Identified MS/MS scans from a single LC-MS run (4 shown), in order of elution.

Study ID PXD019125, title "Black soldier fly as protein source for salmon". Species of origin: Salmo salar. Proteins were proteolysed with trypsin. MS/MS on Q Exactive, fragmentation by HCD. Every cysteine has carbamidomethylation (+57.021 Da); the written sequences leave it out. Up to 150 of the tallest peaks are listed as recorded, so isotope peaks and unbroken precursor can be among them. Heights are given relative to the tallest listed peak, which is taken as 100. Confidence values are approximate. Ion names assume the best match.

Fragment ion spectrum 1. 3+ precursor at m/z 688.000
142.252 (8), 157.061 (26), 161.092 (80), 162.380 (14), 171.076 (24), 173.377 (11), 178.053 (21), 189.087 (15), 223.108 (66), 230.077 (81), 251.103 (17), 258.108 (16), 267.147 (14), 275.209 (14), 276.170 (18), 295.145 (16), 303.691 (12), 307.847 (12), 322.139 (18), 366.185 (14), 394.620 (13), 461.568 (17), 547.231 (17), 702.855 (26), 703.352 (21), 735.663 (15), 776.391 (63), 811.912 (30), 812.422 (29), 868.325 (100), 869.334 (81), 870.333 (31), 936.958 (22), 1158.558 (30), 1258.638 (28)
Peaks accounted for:
- y2 +KK, 275.21
- y9, 1158.56
- y11²⁺ +FV, 702.86
- y12²⁺ +F, 776.39
- y13²⁺ +A, 811.91
- y15²⁺ +SY, 936.96
- b2 +TS, 189.09
- b2-H2O, 171.08
- b3-H2O, 258.11
- a2, 161.09
- int SYA, 322.14
- int TCRE, 547.23
- y11²⁺+i, 703.35
Candidate: TSSYAFFVATCREEHKK isolated at M+1
How sure: good
Other contenders: n/a
Calculated monoisotopic mass: 2059.9786 Da; Bonds covered: 6 of 16

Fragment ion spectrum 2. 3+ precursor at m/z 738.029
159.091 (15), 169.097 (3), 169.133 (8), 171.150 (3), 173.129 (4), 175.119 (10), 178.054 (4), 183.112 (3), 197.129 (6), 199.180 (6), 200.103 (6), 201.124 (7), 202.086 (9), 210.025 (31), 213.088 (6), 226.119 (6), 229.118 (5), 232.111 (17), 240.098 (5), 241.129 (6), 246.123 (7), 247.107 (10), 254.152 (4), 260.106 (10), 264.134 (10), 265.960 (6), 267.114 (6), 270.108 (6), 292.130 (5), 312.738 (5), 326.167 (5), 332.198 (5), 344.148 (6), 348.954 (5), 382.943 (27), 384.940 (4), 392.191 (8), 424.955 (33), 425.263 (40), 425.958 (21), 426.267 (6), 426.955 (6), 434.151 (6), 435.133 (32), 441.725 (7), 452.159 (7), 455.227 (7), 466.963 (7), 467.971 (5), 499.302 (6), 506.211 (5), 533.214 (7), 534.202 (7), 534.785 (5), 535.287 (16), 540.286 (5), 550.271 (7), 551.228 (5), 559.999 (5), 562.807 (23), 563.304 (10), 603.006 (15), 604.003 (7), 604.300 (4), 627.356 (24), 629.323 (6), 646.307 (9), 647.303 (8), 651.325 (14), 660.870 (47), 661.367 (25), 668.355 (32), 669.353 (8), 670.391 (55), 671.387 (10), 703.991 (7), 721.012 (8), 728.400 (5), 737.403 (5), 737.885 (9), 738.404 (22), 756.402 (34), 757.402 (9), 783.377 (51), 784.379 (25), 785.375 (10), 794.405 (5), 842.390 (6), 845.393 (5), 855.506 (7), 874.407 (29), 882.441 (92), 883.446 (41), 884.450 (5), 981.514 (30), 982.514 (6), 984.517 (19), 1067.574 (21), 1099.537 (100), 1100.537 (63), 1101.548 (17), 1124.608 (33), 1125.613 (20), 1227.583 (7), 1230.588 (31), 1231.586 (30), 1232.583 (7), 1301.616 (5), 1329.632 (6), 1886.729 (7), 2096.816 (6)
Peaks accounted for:
- y1 +R, 175.12
- y3 +HL, 425.26
- y4 +D, 540.29
- y5 +Q, 668.36
- y6 +D, 783.38
- y6²⁺, 392.19
- y7 +V, 882.44
- y7²⁺, 441.73
- y8 +V, 981.51
- y10 +DM, 1227.58
- b4, 499.30
- b5 +Q, 627.36
- b6 +E, 756.40
- b8 +LD, 984.52
- b9 +D, 1099.54
- b9²⁺, 550.27
- b10 +M, 1230.59
- b11 +V, 1329.63
- y5-NH3, 651.33
- y5-NH3²⁺, 326.17
- b2-NH3, 241.13
- int LD-CO, 201.12
- int LD, 229.12
- int LDD, 344.15
- y3+i, 426.27
- y5+i, 669.35
- b6+i, 757.40
- y6+i, 784.38
- y6+2i, 785.38
- y7+i, 883.45
- y7+2i, 884.45
- y8+i, 982.51
- b9+i, 1100.54
- b9+2i, 1101.55
- b10+i, 1231.59
- b10+2i, 1232.58
Candidate: TRLQQELDDMVVDQDHLR isolated at M+1
How sure: firm
Other contenders: n/a
Calculated monoisotopic mass: 2210.0750 Da; Bonds covered: 12 of 17

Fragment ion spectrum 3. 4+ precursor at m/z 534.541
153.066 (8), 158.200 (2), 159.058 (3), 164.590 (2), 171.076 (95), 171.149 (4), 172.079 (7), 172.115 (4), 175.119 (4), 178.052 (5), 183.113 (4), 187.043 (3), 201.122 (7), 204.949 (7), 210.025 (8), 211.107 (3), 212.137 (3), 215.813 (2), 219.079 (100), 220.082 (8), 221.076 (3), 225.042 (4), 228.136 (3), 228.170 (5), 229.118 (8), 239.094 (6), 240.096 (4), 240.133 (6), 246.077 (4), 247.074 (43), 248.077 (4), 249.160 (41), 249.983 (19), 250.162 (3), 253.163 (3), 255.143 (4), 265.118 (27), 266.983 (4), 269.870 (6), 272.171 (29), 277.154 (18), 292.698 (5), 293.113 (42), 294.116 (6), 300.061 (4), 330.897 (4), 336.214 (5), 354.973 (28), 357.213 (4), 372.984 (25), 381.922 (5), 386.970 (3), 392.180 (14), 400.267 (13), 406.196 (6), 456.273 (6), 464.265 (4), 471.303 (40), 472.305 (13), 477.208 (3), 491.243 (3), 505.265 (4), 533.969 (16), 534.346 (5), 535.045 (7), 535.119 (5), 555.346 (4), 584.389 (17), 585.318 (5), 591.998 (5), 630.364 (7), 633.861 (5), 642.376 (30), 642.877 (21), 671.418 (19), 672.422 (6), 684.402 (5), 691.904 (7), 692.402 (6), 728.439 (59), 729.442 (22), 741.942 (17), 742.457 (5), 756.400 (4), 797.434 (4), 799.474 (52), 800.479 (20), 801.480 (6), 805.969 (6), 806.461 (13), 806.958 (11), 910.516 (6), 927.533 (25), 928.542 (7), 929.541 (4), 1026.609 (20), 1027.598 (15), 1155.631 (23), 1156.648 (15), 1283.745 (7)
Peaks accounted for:
- y1 +R, 175.12
- y2 +P, 272.17
- y3 +K, 400.27
- y4 +A, 471.30
- y5 +L, 584.39
- y5²⁺, 292.70
- y6 +S, 671.42
- y6²⁺, 336.21
- y7 +G, 728.44
- y8 +A, 799.47
- y9 +Q, 927.53
- y9²⁺, 464.27
- y10 +V, 1026.61
- y11 +E, 1155.63
- y12 +K, 1283.75
- y12²⁺, 642.38
- y13²⁺ +V, 691.90
- y15²⁺ +EV, 805.97
- y16³⁺ +Y, 592.00
- b2 +DM, 247.07
- y2-NH3, 255.14
- y9-NH3, 910.52
- y12-NH3²⁺, 633.86
- y15-NH3²⁺, 797.43
- a2, 219.08
- int SL-H2O, 183.11
- int SL, 201.12
- int EV-H2O, 211.11
- int VQ, 228.14
- int VK, 228.17
- int EV, 229.12
- int LY-CO, 249.16
- int YE-CO, 265.12
- int LY, 277.15
- int YE, 293.11
- int VKE, 357.21
- int YEV, 392.18
- int LYE, 406.20
- int LYEV, 505.27
- a2+i, 220.08
- b2+i, 248.08
- int LY-CO+i, 250.16
- int YE+i, 294.12
- y4+i, 472.31
- y12²⁺+i, 642.88
- y6+i, 672.42
- y13²⁺+i, 692.40
- y7+i, 729.44
- y8+i, 800.48
- y8+2i, 801.48
- y9+i, 928.54
- y9+2i, 929.54
Candidate: DMLYEVVKEVQAGSLAKPR isolated at M+2
How sure: firm
Other contenders: n/a
Calculated monoisotopic mass: 2132.1300 Da; Bonds covered: 16 of 18

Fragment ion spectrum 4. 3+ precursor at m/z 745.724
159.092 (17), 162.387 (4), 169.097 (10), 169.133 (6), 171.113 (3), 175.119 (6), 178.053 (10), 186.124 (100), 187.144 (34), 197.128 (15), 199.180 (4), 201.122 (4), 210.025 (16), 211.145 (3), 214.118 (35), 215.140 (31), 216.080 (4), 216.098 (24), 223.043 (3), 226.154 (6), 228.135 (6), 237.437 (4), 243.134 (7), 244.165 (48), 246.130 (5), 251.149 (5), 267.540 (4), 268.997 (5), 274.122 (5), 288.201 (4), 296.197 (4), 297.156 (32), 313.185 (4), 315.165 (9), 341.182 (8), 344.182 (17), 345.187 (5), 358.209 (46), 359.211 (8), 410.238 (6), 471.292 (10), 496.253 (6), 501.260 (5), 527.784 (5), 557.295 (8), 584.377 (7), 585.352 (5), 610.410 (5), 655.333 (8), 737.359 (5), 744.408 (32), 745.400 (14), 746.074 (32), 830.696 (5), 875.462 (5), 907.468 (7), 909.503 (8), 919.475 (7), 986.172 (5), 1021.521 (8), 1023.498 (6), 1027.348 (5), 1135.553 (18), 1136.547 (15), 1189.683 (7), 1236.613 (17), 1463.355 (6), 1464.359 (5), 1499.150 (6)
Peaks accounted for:
- y2 +PK, 244.17
- y3 +N, 358.21
- y4 +I, 471.29
- y5 +L, 584.38
- y7 +YC, 907.47
- y8 +N, 1021.52
- y9 +N, 1135.55
- y10 +T, 1236.61
- b2 +NV, 214.12
- b3 +T, 315.17
- b5 +IE, 557.30
- y2-H2O, 226.15
- y3-NH3, 341.18
- b3-H2O, 297.16
- b4-H2O, 410.24
- a2, 186.12
- int TI-CO, 187.14
- int TI-H2O, 197.13
- int VT, 201.12
- int TI, 215.14
- int TN, 216.10
- int NL, 228.14
- int IE, 243.13
- int CL, 274.12
- int TIE, 344.18
- int TIE+i, 345.19
- y3+i, 359.21
- y9+i, 1136.55
Candidate: NVTIEITNLTNNYCLINPK isolated at M+1
How sure: firm
Other contenders: n/a
Calculated monoisotopic mass: 2233.1413 Da; Bonds covered: 11 of 18